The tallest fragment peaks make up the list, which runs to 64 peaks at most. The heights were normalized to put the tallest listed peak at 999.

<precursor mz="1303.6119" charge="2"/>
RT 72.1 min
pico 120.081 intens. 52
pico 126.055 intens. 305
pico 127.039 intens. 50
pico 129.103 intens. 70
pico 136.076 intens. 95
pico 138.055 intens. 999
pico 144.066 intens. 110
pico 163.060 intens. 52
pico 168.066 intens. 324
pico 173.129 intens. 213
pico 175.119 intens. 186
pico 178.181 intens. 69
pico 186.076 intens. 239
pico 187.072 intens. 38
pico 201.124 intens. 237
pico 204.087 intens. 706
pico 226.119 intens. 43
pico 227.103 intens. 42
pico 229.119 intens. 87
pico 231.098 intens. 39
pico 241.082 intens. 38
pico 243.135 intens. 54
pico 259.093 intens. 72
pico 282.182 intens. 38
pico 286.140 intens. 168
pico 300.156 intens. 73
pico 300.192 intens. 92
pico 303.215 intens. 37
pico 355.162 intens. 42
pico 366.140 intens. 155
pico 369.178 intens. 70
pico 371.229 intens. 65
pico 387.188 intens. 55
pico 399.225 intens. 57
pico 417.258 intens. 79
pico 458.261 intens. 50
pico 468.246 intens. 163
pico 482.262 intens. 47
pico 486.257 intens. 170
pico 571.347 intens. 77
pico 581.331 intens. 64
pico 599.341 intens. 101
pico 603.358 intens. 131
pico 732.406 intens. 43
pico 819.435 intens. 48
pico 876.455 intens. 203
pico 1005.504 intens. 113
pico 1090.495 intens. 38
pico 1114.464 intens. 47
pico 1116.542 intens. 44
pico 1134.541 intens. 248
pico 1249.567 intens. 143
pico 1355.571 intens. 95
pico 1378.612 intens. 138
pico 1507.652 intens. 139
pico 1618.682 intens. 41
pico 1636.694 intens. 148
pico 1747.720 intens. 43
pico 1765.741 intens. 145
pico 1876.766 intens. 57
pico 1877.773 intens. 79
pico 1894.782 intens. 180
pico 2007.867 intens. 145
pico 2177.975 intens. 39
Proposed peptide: SIVEGIIEEEEEDEEGSESVNKR - high, 99%
Modified residues: none
Molecular formula: C106H172N28O48
Monoisotopic mass: 2605.1879 Da
Precursor mass error: +8.2 ppm
Bonds covered: 20 of 22
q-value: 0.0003
Peaks accounted for: y1 = 175.119 | y2 = 303.215 | y3 = 417.258 | y5 = 603.358 | y6 = 732.406 | y7 = 819.435 | y8 = 876.455 | y9 = 1005.504 | y10 = 1134.541 | y11 = 1249.567 | y12 = 1378.612 | y13 = 1507.652 | y14 = 1636.694 | y15 = 1765.741 | y16 = 1894.782 | y17 = 2007.867 | y19 = 2177.975 | b2 = 201.124 | b3 = 300.192 | b5 = 486.257 | b6 = 599.341 | y14-H2O = 1618.682 | y15-H2O = 1747.720 | y16-H2O = 1876.766 | b3-H2O = 282.182 | b5-H2O = 468.246 | b6-H2O = 581.331 | a2 = 173.129 | a5 = 458.261 | a6 = 571.347 | EG internal = 187.072 | VE internal = 229.119 | EE-CO internal = 231.098 | EE-H2O internal = 241.082 | IE internal = 243.135 | EE internal = 259.093 | VEG internal = 286.140 | EGI internal = 300.156 | IVEG internal = 399.225 | y16-H2O+i = 1877.773

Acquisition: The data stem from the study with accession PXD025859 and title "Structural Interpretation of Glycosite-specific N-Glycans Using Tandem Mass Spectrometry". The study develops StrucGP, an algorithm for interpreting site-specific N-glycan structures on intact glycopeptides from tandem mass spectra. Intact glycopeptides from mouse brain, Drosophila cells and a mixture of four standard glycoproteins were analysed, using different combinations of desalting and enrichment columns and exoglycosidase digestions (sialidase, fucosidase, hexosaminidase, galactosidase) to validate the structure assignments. The sample: organism: Mus musculus; material: brain; treatment: sialidase. Protein cleavage by trypsin. Mass spectrometer Orbitrap Fusion Lumos, fragmentation HCD.